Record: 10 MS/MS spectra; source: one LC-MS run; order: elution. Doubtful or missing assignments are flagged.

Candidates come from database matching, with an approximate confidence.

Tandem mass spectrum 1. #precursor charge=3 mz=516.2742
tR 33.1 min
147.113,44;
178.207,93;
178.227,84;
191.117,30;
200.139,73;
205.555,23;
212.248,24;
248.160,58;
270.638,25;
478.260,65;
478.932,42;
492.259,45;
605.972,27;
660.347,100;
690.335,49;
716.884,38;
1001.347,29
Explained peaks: 147.113 -> y1, 248.160 -> y2, 478.260 -> y4, 660.347 -> y10 2+, 716.884 -> y11 2+, 200.139 -> a2
Best hit: NLK[GG]KVEQDTETK, 0.70; NLKK[GG]VEQDTETK, 0.20
Too few site-determining ions to place the modification firmly.
Measured neutral mass: 1545.801 Da

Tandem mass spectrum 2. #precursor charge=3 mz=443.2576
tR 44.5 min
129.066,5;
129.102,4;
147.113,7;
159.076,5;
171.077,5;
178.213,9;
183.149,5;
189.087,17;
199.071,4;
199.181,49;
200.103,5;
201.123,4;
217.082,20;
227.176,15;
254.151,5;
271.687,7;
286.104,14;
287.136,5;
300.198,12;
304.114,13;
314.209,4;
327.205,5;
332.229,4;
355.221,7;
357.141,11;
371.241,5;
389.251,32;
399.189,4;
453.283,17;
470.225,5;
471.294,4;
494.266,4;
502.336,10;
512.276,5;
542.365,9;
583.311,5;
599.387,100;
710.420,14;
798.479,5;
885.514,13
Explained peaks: 147.113 -> y1, 389.251 -> y2, 502.336 -> y3, 599.387 -> y4, 300.198 -> y4 2+, 798.479 -> y6, 885.514 -> y7, 227.176 -> b2, 314.209 -> b3, 129.102 -> y1-H2O, 371.241 -> y2-H2O, 710.420 -> y5-NH3, 512.276 -> b5-H2O, 583.311 -> b6-H2O, 199.181 -> a2, 159.076 -> int. SA, 189.087 -> int. SE-CO, 199.071 -> int. SE-H2O, 200.103 -> int. AQ, 201.123 -> int. LS, 217.082 -> int. SE, 286.104 -> int. SES-H2O, 287.136 -> int. SAQ, 304.114 -> int. SES, 453.283 -> int. PLK[GG]
Best hit: LLSESAQPLK[GG]K, 0.99
PTMs: a diglycine remnant of ubiquitin on K10
Molecular formula: C58H102N16O19
Measured neutral mass: 1326.751 Da

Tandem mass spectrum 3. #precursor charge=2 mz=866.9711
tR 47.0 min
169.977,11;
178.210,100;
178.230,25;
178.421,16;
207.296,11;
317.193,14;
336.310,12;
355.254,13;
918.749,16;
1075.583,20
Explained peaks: 317.193 -> y3, 1075.583 -> y10
Best hit: STGK[GG]GIVEFASKPAAR, 0.55; STGKGIVEFASK[GG]PAAR, 0.05
Too few site-determining ions to place the modification firmly.
Measured neutral mass: 1731.928 Da

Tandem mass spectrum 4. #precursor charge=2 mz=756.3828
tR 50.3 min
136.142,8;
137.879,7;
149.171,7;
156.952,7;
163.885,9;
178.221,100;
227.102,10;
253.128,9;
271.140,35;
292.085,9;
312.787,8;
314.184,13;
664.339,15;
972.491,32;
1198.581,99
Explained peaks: 972.491 -> y8, 1198.581 -> y10, 314.184 -> b2
Best hit: AK[GG]PEPDILEEEK, 0.60
Measured neutral mass: 1510.751 Da

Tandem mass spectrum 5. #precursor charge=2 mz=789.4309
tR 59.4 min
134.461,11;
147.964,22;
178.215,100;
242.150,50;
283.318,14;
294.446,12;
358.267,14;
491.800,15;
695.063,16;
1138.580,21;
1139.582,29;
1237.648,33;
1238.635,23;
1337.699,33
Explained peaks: 1138.580 -> y9, 1237.648 -> y10, 242.150 -> b2, 1139.582 -> y9 13C
Best hit: LQVVAK[GG]DIADTYK, 0.75; LQVVAKDIADTYK[GG], 0.10
Too few site-determining ions to place the modification firmly.
Measured neutral mass: 1576.847 Da

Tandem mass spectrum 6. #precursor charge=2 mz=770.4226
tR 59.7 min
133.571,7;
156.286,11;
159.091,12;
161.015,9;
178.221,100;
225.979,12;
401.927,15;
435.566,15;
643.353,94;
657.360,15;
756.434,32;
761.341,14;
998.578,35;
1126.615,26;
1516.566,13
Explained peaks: 643.353 -> y6, 756.434 -> y7, 998.578 -> y8, 1126.615 -> y9, 159.091 -> immonium W
Best hit: LNWQK[GG]LPSNVAR, 0.90
PTMs: a diglycine remnant of ubiquitin on K5
Molecular formula: C68H110N22O19
Measured neutral mass: 1538.831 Da

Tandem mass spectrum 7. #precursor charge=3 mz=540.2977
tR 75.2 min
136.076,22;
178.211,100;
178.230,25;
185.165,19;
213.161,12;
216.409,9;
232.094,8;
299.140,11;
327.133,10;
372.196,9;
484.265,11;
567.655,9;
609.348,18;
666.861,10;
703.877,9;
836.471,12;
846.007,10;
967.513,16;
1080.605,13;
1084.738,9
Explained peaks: 609.348 -> y5, 836.471 -> y7, 967.513 -> y8, 484.265 -> y8 2+, 1080.605 -> y9, 703.877 -> y11 2+, 213.161 -> b2, 185.165 -> a2, 136.076 -> immonium Y
Best hit: IVYYLMNIHVTPR, 0.90
PTMs: none
Molecular formula: C76H119N19O18S
Measured neutral mass: 1617.871 Da

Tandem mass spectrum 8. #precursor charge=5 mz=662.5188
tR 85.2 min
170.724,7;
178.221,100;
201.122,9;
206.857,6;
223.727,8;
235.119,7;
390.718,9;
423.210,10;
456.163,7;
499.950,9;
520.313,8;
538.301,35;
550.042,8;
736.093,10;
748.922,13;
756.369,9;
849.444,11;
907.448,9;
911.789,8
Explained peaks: 538.301 -> y4, 390.718 -> y5 2+, 748.922 -> y13 2+
Best hit: AALDC[Carbamidomethyl]STSHLDEFYSDPHAVAGALK[GG]SYLR, 0.60
Measured neutral mass: 3307.558 Da

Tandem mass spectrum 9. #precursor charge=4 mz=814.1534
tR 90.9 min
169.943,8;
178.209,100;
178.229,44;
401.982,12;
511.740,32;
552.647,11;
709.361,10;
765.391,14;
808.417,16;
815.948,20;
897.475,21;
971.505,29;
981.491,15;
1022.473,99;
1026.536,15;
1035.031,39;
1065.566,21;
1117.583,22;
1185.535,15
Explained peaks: 765.391 -> y6, 1022.473 -> y8, 511.740 -> y8 2+, 1185.535 -> y9, 1026.536 -> b9, 815.948 -> b14 2+, 897.475 -> b15 2+, 1035.031 -> b17 2+
Best hit: HSNVNLTIFTARLYYFQYPC[Carbamidomethyl]YQEGLR, 0.60
Measured neutral mass: 3252.584 Da

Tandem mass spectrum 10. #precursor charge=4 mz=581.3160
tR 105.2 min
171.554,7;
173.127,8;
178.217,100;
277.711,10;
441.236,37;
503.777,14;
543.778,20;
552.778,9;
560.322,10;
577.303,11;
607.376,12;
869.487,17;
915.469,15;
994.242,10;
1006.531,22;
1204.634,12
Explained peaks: 607.376 -> y5, 869.487 -> y7, 1006.531 -> y8, 503.777 -> y8 2+, 560.322 -> y9 2+, 441.236 -> b3, 552.778 -> b9 2+, 543.778 -> b9-H2O 2+
Best hit: RFHFSQSLTVIHDFLFSLK, 0.90
PTMs: none
Molecular formula: C111H164N28O27
Measured neutral mass: 2321.235 Da

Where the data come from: Source organism: Homo sapiens. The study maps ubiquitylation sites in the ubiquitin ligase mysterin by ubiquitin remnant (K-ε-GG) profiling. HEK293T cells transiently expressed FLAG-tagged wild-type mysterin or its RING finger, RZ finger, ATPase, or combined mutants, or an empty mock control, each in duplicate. Experimental condition: strain: HEK293T; material: cells; genotype: mysterin RING finger and RZ finger mutant (H4014N/H4509A) overexpression; extract: K-ε-GG ubiquitin remnant peptide enrichment. Enzyme: trypsin. Note that the data were acquired on Orbitrap Fusion Lumos with HCD fragmentation.